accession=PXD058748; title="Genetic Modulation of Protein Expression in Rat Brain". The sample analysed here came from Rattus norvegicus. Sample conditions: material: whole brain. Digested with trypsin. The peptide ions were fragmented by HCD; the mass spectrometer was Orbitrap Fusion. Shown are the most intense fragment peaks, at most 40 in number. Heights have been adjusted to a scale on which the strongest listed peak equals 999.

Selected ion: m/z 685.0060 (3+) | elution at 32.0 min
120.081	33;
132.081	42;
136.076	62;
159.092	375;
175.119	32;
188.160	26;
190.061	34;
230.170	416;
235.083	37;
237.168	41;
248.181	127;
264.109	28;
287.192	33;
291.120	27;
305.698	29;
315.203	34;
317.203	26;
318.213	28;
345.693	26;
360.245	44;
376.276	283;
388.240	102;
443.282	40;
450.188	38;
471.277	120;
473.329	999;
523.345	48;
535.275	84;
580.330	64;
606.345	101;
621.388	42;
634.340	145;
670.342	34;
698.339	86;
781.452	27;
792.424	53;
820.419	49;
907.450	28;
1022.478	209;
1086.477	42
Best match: (tmt)-GTM(ox)YWSDWGNHPK(tmt) (confident, 99%)
Modified residues: a TMT 6/10/11-plex tag on the N-terminus, oxidation on M3 and a TMT 6/10/11-plex tag on K13
Elemental formula: C88[13C]8H135N21[15N]2O25S
Mass error: +1.6 ppm
Explained intensity: 78%
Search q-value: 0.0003
Protein: Prolow-density lipoprotein receptor-related protein 1 (Lrp1, G3V928)
Organism: Rattus norvegicus
Measured neutral mass: 2051.996 Da
Assigned peaks:
376.276  y1
473.329  y2
237.168  y2++
305.698  y3++
781.452  y5
287.192  b1
388.240  b2
535.275  b3
698.339  b4
1086.477  b7
471.277  b3-CH4SO
634.340  b4-CH4SO
820.419  b5-CH4SO
907.450  b6-CH4SO
1022.478  b7-CH4SO
360.245  a2
670.342  a4
136.076  Imm-Y
159.092  Imm-W
230.170  whole tag